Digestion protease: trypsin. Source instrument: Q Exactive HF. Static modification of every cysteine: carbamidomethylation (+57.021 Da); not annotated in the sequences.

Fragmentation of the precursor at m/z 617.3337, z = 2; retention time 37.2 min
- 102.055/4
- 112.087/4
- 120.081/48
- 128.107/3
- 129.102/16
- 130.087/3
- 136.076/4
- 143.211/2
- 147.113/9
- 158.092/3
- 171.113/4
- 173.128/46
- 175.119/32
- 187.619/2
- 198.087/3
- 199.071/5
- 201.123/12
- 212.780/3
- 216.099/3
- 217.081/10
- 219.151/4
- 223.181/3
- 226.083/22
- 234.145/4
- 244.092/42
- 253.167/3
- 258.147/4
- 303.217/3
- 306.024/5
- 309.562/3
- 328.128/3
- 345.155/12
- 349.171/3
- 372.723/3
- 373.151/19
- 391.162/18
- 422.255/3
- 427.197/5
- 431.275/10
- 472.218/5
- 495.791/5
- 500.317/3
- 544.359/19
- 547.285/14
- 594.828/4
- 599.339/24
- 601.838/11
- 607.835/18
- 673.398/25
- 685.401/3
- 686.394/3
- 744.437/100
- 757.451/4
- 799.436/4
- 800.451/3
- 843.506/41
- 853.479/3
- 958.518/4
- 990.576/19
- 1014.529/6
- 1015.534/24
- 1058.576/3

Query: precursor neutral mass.
1232.653 Da, calculated as (m/z − 1.00728) × 2.

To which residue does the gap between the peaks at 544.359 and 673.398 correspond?
A gap of 129.039 fits glutamate (E), residue mass 129.043.

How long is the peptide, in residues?
10 residues long.

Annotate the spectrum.
y1 (175.12), y2 (303.22), y3 (431.28), y4 (544.36), y5 (673.40), y6 (744.44), y6++ (372.72), y7 (843.51), y7++ (422.26), y8 (990.58), y8++ (495.79), b2 (244.09), b3 (391.16), y1-NH3 (158.09), b2-H2O (226.08), b3-H2O (373.15), b4-H2O (472.22), a1 (102.06), a2 (216.10), int VA (171.11), immonium R-NH3 (112.09), immonium F (120.08)

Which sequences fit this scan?
ENFVAEIQKR [high]

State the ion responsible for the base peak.
m/z 744.437 is identified as y6, representing the last 6 residues (AEIQKR), charge 1+.

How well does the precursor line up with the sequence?
Calc. m/z 617.3329, error +1.2 ppm.

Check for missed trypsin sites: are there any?
Total missed: 1 (after K9).